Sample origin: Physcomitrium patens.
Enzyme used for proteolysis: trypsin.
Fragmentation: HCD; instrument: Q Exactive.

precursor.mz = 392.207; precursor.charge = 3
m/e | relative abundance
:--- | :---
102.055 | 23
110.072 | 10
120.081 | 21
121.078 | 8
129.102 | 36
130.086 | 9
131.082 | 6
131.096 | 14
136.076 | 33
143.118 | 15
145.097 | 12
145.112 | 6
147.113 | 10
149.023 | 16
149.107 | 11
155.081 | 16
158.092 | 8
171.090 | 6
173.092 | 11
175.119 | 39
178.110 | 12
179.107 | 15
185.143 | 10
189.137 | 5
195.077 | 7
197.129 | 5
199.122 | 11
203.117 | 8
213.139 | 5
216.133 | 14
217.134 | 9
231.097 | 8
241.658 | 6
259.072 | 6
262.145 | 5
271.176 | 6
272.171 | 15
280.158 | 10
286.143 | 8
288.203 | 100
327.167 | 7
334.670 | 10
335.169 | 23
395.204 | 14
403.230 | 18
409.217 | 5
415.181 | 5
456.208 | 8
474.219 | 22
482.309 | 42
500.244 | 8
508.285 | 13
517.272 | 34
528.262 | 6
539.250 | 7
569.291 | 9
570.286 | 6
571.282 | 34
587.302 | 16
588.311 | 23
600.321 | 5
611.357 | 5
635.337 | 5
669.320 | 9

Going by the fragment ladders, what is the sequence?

Precursor (3+) at m/z 392.207: neutral mass 1173.599 Da.

y ladder as read from the C-terminus, with water plus a proton (19.018) as the base:
y1 175.119: +156.101 = R
y2 288.203: +113.084 = L/I
y3 403.230: +115.027 = D
y4 517.272: +114.042 = N
y5 588.311: +71.039 = A
Difference between MH+ and the last y ion: 586.30 = an unassigned stretch

We read the b series from the N-terminus, starting from a proton (1.007):
b2 216.133: +215.126 = possibly K + S
b4 474.219: +258.086 = a mass that would fit E + E
b5 587.302: +113.083 = L/I

Result: [gap 215.126][gap 258.086]LANDLR, incomplete where a mass is shown. L = Leu or Ile.

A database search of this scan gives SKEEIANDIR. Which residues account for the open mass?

SK accounts for the 215.126 gap (calc. 215.127).
EE accounts for the 258.086 gap (calc. 258.085).
Peptide mass: 1173.599 Da (calculated).

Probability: 0.99
Explained peaks: 288.203 (y2), 175.119 (y1), 571.282 (y5-17), 517.272 (y4), 102.055 (Imm-E), 588.311 (y5), 474.219 (b4), 403.230 (y3), 587.302 (b5), 216.133 (b2), 173.092 (b3^2), 569.291 (b5-18), 456.208 (b4-18), 286.143 (y5-17^2), 500.244 (y4-17), 158.092 (y1-17), 327.167 (b3-18), 271.176 (y2-17)